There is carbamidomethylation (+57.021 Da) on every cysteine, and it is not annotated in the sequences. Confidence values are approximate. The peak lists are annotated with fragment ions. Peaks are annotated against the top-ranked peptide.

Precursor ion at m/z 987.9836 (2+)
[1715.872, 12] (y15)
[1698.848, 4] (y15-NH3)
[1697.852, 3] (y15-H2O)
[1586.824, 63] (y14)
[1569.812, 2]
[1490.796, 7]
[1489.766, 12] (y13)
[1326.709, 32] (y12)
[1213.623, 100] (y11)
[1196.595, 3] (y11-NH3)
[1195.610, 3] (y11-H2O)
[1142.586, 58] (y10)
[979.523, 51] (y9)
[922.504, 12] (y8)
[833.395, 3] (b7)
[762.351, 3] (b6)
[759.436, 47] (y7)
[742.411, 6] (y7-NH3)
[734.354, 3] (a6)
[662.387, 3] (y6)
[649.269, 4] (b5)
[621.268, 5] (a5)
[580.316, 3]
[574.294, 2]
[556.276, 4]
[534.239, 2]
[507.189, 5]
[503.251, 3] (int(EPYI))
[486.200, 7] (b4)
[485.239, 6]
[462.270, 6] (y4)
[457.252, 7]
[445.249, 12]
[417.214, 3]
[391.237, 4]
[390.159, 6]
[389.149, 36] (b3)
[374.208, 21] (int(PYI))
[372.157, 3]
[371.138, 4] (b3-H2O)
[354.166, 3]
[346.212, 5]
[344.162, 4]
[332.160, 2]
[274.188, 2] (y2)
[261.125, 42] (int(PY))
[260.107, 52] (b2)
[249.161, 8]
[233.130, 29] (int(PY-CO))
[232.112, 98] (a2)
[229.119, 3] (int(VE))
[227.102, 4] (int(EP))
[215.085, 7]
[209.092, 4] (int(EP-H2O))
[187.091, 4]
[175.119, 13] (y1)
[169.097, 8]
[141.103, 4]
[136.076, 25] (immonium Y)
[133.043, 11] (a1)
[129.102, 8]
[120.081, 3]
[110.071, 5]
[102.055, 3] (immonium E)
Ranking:
1. CVEPYIAYGYPSLSTVR (firm, 99%)
PTMs: only the fixed ones; Chemical formula: C90H135N21O27S; Calculated monoisotopic mass: 1973.9557 Da; Error: -1.5 ppm; Explained intensity: 86%; Backbone bonds with an ion: 13 of 16; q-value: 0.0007; Order taken from the database: C1-V2, S12-L13, S14-T15

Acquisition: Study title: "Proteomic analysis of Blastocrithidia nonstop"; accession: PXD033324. Sample conditions: organism: Blastocrithidia nonstop; strain: p57; material: cells; extract: tryptic peptides (FASP). The protease here was trypsin. Spectra were recorded on LTQ Orbitrap Elite using HCD fragmentation.